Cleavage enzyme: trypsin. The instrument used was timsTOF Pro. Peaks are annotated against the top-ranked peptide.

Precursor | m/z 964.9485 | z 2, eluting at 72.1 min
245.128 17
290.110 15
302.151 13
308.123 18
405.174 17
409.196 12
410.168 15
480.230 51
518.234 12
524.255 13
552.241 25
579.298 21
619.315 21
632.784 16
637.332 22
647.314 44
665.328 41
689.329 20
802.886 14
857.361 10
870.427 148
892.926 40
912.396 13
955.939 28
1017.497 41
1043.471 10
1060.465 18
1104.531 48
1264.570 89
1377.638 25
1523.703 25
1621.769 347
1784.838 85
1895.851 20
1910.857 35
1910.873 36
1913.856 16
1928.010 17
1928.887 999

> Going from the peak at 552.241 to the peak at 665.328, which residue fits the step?
The separation is 113.087, consistent with leucine or isoleucine (L/I) at residue mass 113.084.

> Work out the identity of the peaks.
y3: 409.196
y4: 480.230
y5: 579.298
y8: 870.427
y9: 1017.497
y10: 1104.531
y11: 1264.570
y11^2: 632.784
y12: 1377.638
y12^2: 689.329
y14: 1621.769
y15: 1784.838
y15^2: 892.926
b3: 308.123
b4: 405.174
b5: 552.241
b6: 665.328
b8: 912.396
y14-17^2: 802.886
b3-18: 290.110
b6-18: 647.314
a6: 637.332
p-18^2: 955.939
p: 1928.887
int(PF): 245.128
int(FPG): 302.151

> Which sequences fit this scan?
GSYPFIC(cam)SFPGHVAMMK
ID confidence: almost certain, 99%
Other candidates: n/a

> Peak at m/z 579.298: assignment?
You are looking at y5 at m/z 579.298, which corresponds to the last 5 residues (VAMMK), charge 1+.

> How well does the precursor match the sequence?
Theoretical m/z = 964.9464, thus error = +2.1 ppm.

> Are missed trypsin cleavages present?
Missed cleavages: none.

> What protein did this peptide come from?
Azurin (SAMN05444388_105158, A0A1M5NXA0), residues 151 to 167.